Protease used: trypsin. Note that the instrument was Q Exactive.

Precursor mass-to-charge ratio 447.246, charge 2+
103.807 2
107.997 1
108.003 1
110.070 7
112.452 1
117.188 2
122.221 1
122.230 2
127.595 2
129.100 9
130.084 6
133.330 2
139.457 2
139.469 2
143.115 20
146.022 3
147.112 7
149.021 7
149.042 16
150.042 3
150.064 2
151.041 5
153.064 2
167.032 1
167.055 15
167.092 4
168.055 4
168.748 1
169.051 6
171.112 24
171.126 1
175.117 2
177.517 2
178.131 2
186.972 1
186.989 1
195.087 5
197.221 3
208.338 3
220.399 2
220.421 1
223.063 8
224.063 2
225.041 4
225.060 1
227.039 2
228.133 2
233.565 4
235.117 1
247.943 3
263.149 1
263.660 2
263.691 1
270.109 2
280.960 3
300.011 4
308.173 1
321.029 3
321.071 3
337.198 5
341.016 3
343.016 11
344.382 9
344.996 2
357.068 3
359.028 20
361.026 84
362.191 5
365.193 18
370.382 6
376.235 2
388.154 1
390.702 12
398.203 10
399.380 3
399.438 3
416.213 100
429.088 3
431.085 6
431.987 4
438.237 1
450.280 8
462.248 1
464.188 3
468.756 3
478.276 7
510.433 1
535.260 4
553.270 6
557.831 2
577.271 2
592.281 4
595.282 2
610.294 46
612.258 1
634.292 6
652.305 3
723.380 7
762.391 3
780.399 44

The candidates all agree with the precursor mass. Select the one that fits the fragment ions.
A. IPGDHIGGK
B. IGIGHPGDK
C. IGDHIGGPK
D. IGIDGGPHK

Select B (IGIGHPGDK). A count of matched b and y ions gives 3 for A, 10 for B, 6 for C and 7 for D.

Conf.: 0.99
Annotation:
imm H	110.070
y1-NH3	130.084
y1	147.112
int GH-CO	167.092
b2	171.112
int GH	195.087
int GIG	228.133
int HP	235.117
int PGD	270.109
int IGH	308.173
y7 2+	362.191
int GIGH	365.193
y8 2+	390.702
y4-H2O	398.203
y4	416.213
precursor-H2O 2+	438.237
a5	450.280
b5	478.276
y5-H2O	535.260
y5	553.270
y6-H2O	592.281
y6	610.294
y7	723.380
y8-H2O	762.391
y8	780.399